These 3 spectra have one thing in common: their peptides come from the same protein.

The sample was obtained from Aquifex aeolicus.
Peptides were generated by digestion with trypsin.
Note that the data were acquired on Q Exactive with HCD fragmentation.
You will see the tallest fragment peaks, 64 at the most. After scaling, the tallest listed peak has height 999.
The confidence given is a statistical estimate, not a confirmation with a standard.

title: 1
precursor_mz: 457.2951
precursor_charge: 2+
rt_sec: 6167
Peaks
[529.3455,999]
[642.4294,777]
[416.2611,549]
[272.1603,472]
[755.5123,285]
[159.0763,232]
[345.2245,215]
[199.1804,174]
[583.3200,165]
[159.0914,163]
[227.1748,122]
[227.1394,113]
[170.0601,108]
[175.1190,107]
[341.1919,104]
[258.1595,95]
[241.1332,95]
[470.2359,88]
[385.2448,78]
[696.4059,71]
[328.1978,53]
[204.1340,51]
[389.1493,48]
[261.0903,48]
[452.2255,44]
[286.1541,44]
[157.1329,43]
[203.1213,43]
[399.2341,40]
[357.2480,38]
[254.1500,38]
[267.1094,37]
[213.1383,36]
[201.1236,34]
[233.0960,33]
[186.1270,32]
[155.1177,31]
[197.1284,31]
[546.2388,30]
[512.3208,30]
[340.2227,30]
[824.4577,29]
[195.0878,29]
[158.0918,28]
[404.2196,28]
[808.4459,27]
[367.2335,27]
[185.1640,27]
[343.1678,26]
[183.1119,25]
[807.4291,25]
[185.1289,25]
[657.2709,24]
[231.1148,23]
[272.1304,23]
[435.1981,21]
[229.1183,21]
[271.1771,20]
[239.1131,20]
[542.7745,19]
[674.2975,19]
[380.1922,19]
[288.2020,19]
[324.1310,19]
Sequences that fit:
  SALLLAGLR, 0.99
Explained peaks:
internal AL-CO: 157.1329
y1-NH3: 158.0918
b2: 159.0763
y1: 175.1190
internal AL: 185.1289
internal LL-CO: 199.1804
internal LL: 227.1748
b3-H2O: 254.1500
y2-NH3: 271.1771
b3: 272.1603
y2: 288.2020
y3-NH3: 328.1978
y3: 345.2245
a4: 357.2480
b4-H2O: 367.2335
b4: 385.2448
y4-NH3: 399.2341
y4: 416.2611
y5-NH3: 512.3208
y5: 529.3455
y6: 642.4294
y7: 755.5123
Apparently also in the isolation window: WVMEQIIEHGK (3+), giving y2 204.1340, b2 286.1541, y3 341.1919, y4 470.2359, b4 546.2388, y5 583.3200, b5 674.2975, y6 696.4059, y7 824.4577

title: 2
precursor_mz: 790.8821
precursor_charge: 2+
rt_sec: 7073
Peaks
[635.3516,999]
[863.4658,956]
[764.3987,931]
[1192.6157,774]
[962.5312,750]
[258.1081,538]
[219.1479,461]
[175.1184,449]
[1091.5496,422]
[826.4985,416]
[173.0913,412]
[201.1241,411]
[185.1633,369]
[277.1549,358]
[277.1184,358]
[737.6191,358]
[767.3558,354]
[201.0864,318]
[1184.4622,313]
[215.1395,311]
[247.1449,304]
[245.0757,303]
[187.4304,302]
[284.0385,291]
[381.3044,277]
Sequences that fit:
  AEGMTEVVEPYLSR, 0.99
Explained peaks:
a2: 173.0913
y1: 175.1184
b2: 201.0864
internal LS: 201.1241
b3: 258.1081
internal YL: 277.1549
y5: 635.3516
y6: 764.3987
y7: 863.4658
y8: 962.5312
y10: 1192.6157

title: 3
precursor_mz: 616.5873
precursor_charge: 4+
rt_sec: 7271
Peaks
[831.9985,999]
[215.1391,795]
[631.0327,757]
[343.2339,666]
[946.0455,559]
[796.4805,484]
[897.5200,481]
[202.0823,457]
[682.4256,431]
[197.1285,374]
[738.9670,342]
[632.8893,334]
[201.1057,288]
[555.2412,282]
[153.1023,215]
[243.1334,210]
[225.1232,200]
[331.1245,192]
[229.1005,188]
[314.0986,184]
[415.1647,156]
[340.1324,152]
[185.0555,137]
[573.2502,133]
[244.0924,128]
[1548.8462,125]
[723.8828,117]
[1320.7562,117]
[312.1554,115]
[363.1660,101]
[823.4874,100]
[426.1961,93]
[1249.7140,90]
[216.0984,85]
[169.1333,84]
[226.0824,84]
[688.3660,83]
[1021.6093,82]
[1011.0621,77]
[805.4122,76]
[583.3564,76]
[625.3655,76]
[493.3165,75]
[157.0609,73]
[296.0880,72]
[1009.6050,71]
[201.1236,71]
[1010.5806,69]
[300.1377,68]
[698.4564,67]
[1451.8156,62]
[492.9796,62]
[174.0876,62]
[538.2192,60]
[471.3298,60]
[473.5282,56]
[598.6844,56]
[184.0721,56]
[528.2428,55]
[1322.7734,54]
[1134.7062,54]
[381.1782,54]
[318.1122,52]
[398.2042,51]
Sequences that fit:
  ELSNEPMADLVVRPVDNLKPVK, 0.99
Explained peaks:
internal PV-CO: 169.1333
internal SN-CO: 174.0876
internal SN-H2O: 184.0721
internal PV: 197.1285
internal PM-CO: 201.1057
internal LS: 201.1236
internal SN: 202.0823
a2: 215.1391
internal NE-CO: 216.0984
b2-H2O: 225.1232
internal NE-H2O: 226.0824
internal PM: 229.1005
b2: 243.1334
internal NE: 244.0924
internal PMA: 300.1377
b3-H2O: 312.1554
internal MAD: 318.1122
internal SNE: 331.1245
y3: 343.2339
internal PMAD: 415.1647
b4-H2O: 426.1961
y4: 471.3298
y13³⁺: 492.9796
y13³⁺ 13C: 493.3165
b5-H2O: 555.2412
b5: 573.2502
y10²⁺: 583.3564
y16³⁺: 598.6844
y17³⁺: 631.0327
y11²⁺: 632.8893
y12²⁺: 682.4256
y6: 698.4564
y13²⁺: 738.9670
y14²⁺: 796.4805
y15-NH3²⁺: 823.4874
y15²⁺: 831.9985
y16²⁺: 897.5200
y17²⁺: 946.0455
y9: 1009.6050

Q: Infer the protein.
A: 3-phosphoshikimate 1-carboxyvinyltransferase (aroA, O67494).

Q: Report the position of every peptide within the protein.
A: SALLLAGLR (169-177), AEGMTEVVEPYLSR (178-191), ELSNEPMADLVVRPVDNLKPVK (285-306).

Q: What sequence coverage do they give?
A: 45 of 431 residues (10%).